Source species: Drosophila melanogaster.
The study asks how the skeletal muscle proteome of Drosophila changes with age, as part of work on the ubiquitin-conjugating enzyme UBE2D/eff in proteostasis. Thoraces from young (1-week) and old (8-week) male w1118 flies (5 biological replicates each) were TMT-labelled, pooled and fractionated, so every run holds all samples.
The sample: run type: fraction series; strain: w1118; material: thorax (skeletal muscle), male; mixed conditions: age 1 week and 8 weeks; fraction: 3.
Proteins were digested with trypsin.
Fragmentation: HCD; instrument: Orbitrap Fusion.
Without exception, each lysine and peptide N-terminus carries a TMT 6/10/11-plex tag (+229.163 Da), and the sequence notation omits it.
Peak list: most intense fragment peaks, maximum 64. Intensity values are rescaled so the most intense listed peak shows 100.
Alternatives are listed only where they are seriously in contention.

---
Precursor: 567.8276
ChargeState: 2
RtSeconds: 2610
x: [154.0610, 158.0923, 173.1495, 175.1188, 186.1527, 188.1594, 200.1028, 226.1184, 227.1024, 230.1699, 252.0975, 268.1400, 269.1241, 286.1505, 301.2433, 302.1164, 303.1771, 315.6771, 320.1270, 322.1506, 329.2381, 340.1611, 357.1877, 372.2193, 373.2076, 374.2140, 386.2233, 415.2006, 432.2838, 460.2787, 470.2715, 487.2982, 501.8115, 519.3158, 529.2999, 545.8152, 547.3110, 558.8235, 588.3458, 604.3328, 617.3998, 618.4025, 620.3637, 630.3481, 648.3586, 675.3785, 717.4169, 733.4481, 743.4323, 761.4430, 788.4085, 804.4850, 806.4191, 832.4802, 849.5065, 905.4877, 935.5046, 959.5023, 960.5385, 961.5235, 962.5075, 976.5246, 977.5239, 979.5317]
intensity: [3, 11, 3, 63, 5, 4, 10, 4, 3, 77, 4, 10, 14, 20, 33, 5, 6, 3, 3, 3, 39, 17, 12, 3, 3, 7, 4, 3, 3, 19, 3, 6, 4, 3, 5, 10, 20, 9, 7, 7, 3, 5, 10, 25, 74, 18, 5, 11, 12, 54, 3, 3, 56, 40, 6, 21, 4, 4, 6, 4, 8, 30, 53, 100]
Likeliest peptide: VMSTLAQR
Assignment confidence: 99%
PTMs: only the fixed ones; Elemental formula: C45[13C]4H88N13[15N]O14S; Calculated mass: 1133.6430 Da; Bond coverage: 7 of 7; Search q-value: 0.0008; Protein match: GH07286p (Dmel\CG13850, Q9VD14); Location: 208-215; Taxon: Drosophila melanogaster; Observed mass: 1133.641 Da
Fragment annotation: 175.1188 y1; 303.1771 y2; 374.2140 y3; 487.2982 y4; 588.3458 y5; 675.3785 y6; 806.4191 y7; 329.2381 b1; 460.2787 b2; 547.3110 b3; 648.3586 b4; 761.4430 b5; 832.4802 b6; 960.5385 b7; 158.0923 y1-NH3; 286.1505 y2-NH3; 357.1877 y3-NH3; 470.2715 y4-NH3; 788.4085 y7-H2O; 529.2999 b3-H2O; 630.3481 b4-H2O; 743.4323 b5-H2O; 301.2433 a1; 432.2838 a2; 519.3158 a3; 620.3637 a4; 733.4481 a5; 804.4850 a6; 558.8235 prec-H2O²⁺; 200.1028 internal AQ; 302.1164 internal MST-H2O; 320.1270 internal MST; 373.2076 internal STLA; 230.1699 tag ion